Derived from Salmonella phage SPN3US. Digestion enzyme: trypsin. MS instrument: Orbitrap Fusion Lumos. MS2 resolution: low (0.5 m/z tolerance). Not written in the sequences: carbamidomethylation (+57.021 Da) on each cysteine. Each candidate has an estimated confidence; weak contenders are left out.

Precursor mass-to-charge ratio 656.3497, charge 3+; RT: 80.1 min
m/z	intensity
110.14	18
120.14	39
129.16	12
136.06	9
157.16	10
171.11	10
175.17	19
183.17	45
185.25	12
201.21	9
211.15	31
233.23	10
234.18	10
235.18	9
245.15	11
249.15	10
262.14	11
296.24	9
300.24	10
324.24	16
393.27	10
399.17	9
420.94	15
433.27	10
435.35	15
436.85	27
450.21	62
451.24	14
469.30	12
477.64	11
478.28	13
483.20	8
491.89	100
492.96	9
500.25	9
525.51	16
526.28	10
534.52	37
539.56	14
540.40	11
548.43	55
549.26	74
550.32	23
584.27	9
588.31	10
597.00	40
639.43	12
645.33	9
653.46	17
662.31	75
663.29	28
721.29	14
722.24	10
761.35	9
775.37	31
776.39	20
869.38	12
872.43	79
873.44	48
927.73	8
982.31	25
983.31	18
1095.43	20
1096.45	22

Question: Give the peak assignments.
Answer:
110.14,imm(H)
120.14,imm(F)
171.11,b2+
175.17,y1+
262.14,y2+
300.24,b3+
393.27,y3+
436.85,y8++
450.21,y4+
451.24,y4+ 13C
491.89,b8++
548.43,b9++
549.26,y5+
584.27,b5+
597.00,b10++
653.46,b11++
662.31,y6+
663.29,y6+ 13C
721.29,b6+
761.35,y13++
775.37,y7+
776.39,y7+ 13C
872.43,y8+
873.44,y8+ 13C
927.73,y16++
982.31,b8+
983.31,b8+ 13C
1095.43,b9+

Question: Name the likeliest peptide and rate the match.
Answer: LGEFHHFNLPLLVGMSR (0.99)